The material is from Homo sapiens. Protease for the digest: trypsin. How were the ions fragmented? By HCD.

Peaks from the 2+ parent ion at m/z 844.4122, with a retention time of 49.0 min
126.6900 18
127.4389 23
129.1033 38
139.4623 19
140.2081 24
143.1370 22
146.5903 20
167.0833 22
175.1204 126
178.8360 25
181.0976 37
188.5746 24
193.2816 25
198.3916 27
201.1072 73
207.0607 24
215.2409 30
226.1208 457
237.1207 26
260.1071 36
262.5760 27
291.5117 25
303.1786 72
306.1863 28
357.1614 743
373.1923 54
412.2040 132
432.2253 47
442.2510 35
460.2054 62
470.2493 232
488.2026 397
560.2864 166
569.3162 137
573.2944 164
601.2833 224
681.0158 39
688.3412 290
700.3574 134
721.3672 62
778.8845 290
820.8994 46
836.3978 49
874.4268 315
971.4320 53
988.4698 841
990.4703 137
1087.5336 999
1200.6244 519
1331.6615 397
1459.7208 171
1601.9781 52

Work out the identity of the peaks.
y8 = 1087.5336; y7 = 988.4698; b3 = 357.1614; y9 = 1200.6244; internal-PQ = 226.1208; b4 = 488.2026; y10 = 1331.6615; y6 = 874.4268; y5 = 688.3412; y12²⁺ = 778.8845; internal-PQMI = 470.2493; b5 = 601.2833; y11 = 1459.7208; y4 = 560.2864; a5 = 573.2944; internal-PQMIV = 569.3162; b6 = 700.3574; y1 = 175.1204; a2 = 201.1072; y2 = 303.1786; a4 = 460.2054; internal-QMI = 373.1923; y7-NH3 = 971.4320; y3 = 432.2253; internal-QM = 260.1071

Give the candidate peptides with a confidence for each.
1) MPQMIVNWQQQ[+0.9840]QR, probability 90%

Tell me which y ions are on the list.
y1, y2, y3, y4, y5, y6, y7, y8, y9, y10, y11 and y12.